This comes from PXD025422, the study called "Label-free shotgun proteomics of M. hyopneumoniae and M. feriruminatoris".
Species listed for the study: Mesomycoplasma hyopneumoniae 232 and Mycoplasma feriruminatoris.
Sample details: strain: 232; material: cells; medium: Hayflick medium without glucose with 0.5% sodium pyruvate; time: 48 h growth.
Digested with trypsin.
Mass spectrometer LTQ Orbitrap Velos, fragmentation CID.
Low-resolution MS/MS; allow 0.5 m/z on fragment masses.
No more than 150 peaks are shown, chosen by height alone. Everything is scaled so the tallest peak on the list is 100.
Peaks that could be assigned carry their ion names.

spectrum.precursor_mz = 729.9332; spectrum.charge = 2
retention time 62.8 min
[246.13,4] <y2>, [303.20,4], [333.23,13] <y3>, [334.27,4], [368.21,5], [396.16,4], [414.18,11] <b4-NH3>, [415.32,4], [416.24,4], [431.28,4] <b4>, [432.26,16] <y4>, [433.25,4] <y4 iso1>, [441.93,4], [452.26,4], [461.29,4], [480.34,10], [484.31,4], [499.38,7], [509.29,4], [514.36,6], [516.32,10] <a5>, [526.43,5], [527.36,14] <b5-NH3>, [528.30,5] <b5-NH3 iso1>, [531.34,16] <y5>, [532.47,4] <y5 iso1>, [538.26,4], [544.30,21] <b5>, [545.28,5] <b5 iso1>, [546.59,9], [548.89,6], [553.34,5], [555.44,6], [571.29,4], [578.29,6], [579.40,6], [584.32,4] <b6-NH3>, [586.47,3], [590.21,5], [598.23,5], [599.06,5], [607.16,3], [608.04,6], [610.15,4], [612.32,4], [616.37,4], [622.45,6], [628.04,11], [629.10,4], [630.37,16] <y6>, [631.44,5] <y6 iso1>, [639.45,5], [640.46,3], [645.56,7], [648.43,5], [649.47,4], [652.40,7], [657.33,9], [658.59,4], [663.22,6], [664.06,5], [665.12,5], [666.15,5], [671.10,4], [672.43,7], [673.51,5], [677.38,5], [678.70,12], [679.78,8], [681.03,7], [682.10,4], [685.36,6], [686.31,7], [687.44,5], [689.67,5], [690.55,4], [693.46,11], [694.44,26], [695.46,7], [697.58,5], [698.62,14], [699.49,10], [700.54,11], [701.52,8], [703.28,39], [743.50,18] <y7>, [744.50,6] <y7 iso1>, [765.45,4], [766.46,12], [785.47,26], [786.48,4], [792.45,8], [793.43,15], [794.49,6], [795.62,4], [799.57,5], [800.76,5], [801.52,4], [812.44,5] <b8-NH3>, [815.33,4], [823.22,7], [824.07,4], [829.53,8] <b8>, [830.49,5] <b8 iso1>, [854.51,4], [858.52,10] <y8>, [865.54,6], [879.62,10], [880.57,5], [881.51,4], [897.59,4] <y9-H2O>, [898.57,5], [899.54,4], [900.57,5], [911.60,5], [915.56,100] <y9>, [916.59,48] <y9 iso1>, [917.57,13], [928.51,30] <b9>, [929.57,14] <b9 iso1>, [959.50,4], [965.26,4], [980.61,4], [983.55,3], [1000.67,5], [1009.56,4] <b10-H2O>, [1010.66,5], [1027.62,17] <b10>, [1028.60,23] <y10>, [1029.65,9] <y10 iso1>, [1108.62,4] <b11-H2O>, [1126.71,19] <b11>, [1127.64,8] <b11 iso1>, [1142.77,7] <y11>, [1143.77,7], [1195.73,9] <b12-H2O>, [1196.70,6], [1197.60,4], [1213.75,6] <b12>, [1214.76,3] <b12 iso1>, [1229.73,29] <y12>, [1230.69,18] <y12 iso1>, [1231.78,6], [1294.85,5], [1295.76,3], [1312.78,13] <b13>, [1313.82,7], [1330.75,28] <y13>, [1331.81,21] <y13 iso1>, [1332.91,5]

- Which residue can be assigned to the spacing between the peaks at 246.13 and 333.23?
  For a gap of 87.10, the match is serine (S), with residue mass 87.03.

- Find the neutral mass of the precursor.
  Neutral mass = 2 × (m/z − 1.00728) = 1457.852 Da.

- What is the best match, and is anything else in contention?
  KTSNIGDIVVVSVK - 99%

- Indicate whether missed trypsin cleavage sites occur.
  No cut occurred after K1, so the count is 1.

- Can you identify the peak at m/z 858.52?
  The signal at m/z 858.52 corresponds to y8, namely the last 8 residues (DIVVVSVK), charge 1+.

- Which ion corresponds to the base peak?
  m/z 915.56 is identified as y9, representing the last 9 residues (GDIVVVSVK), charge 1+.